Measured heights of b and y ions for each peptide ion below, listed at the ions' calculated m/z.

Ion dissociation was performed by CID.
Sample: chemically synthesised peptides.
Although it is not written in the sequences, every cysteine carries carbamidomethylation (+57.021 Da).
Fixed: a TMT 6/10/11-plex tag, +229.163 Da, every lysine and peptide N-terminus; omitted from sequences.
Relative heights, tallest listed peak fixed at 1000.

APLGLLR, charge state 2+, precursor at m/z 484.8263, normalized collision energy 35
175.1190,320 y1
229.6579,30 y4^2
288.2030,30 y2
301.2073,520 b1
334.7263,20 y6^2
398.2601,30 b2
401.2871,20 y3
458.3085,50 y4
511.3441,90 b3
568.3656,300 b4
571.3926,30 y5
668.4454,1000 y6
681.4497,830 b5
794.5338,620 b6

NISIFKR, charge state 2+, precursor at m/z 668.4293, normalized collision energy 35
344.2131,889 b1
396.7683,28 y4^2
440.2843,56 y5^2
457.2972,597 b2
496.8264,125 y6^2
532.3768,139 y2
544.3292,458 b3
581.3734,708 b6^2
657.4133,194 b4
679.4453,292 y3
792.5293,208 y4
804.4817,181 b5
879.5613,1000 y5
992.6454,472 y6
1161.7396,778 b6

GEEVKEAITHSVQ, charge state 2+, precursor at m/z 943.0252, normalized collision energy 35
416.2343,51 b2
470.2358,63 y4
545.2769,101 b3
565.8265,51 b6^2
571.2834,76 y5
601.3451,89 b7^2
644.3453,114 b4
657.8871,316 b8^2
684.3675,25 y6
708.4109,367 b9^2
755.4046,165 y7
776.9404,696 b10^2
799.9330,13 y12^2
820.4564,1000 b11^2
869.9906,557 b12^2
884.4472,25 y8
1001.6031,76 b5
1130.6458,165 b6
1201.6829,165 b7
1241.7051,51 y9
1314.7670,291 b8
1340.7736,38 y10
1415.8146,127 b9
1469.8162,25 y11

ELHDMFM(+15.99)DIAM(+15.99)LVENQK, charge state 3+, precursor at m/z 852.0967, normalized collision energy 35
359.2128,30 b1
376.2757,270 y1
428.2152,10 b5^2
472.2969,20 b2
480.2898,10 y6^2
501.7495,10 b6^2
504.3343,140 y2
553.8075,20 y7^2
575.2672,50 b7^2
589.3260,20 y8^2
609.3558,50 b3
618.3773,300 y3
632.7806,390 b8^2
645.8681,20 y9^2
689.3226,240 b9^2
703.3815,60 y10^2
724.8412,590 b10^2
747.4199,490 y4
776.8992,30 y11^2
798.3589,1000 b11^2
855.4232,190 b5
904.4351,410 b13^2
915.9537,70 y13^2
959.5723,150 y6
968.9564,470 b14^2
973.4672,10 y14^2
1002.4916,60 b6
1025.9779,130 b15^2
1041.9966,10 y15^2
1090.0072,450 b16^2
1098.5387,30 y16^2
1106.6077,90 y7
1149.5270,50 b7
1177.6448,80 y8
1264.5540,40 b8
1290.7289,20 y9
1377.6381,40 b9
1448.6752,40 b10

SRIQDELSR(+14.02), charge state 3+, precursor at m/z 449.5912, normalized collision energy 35
189.1346,110 y1
237.1553,90 b2^2
276.1666,120 y2
293.6974,20 b3^2
317.2022,20 b1
357.7266,60 b4^2
389.2507,270 y3
415.2401,1000 b5^2
437.7351,60 y7^2
473.3033,10 b2
479.7614,290 b6^2
515.7856,10 y8^2
518.2933,460 y4
536.3034,210 b7^2
579.8195,280 b8^2
586.3874,80 b3
633.3203,230 y5
761.3788,50 y6
829.4730,10 b5
874.4629,30 y7
958.5155,10 b6

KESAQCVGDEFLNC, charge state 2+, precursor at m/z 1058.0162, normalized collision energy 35
406.1755,20 y3
553.2439,20 y4
587.4281,70 b1
631.3524,140 b7^2
659.8631,60 b8^2
682.2865,20 y5
716.4707,110 b2
717.3766,990 b9^2
781.8979,420 b10^2
803.5027,40 b3
854.3349,40 y7
855.4321,810 b11^2
874.5399,80 b4
911.9741,630 b12^2
953.4033,20 y8
968.9956,1000 b13^2
1002.5984,180 b5
1113.4340,20 y9
1162.6290,80 b6
1261.6975,230 b7
1318.7190,50 b8
1433.7458,200 b9
1562.7885,80 b10
1709.8569,60 b11
1822.9409,60 b12

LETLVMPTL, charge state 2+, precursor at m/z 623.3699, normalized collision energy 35
233.1496,30 y2
330.2024,570 y3
461.2428,270 y4
472.2969,20 b2
560.3112,30 y5
573.3445,30 b3
686.4286,30 b4
774.4430,10 y7
785.4970,330 b5
916.5375,1000 b6

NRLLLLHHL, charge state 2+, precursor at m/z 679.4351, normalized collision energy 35
269.1608,150 y2
344.2131,10 b1
363.7448,10 b4^2
406.2197,80 y3
476.8289,30 b6^2
500.3142,40 b2
507.8322,20 y8^2
519.3038,40 y4
545.3583,340 b7^2
613.3983,60 b3
613.8878,1000 b8^2
632.3879,220 y5
726.4824,40 b4
745.4719,10 y6
839.5665,90 b5
858.5560,20 y7
952.6505,240 b6
1014.6571,70 y8
1089.7095,470 b7